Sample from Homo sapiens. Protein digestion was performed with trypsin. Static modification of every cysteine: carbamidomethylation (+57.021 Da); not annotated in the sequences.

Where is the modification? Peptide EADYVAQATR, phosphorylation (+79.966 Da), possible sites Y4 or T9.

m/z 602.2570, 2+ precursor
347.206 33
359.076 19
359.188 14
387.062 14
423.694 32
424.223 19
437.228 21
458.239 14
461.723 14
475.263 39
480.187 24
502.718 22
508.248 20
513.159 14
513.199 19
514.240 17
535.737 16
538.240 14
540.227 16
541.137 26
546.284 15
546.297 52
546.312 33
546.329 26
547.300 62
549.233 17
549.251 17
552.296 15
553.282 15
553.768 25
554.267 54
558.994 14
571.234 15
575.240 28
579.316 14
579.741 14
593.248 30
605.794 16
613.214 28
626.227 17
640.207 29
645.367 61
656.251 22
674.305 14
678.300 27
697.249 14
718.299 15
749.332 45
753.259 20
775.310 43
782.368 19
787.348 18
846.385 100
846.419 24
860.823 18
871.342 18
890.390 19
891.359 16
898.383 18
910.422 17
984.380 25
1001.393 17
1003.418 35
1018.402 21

Modification site Y4, peptide EADY[+79.9663]VAQATR. Checked against y4 at 475.263, y5 at 546.297 and y6 at 645.367: Y4 fits, no fit for T9.

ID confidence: 99%
Interpreted peaks:
347.206,y3
458.239,y4-17
475.263,y4
541.137,b4-18
546.297,y5
593.248,p-18^2
640.207,b5-18
645.367,y6
1003.418,y8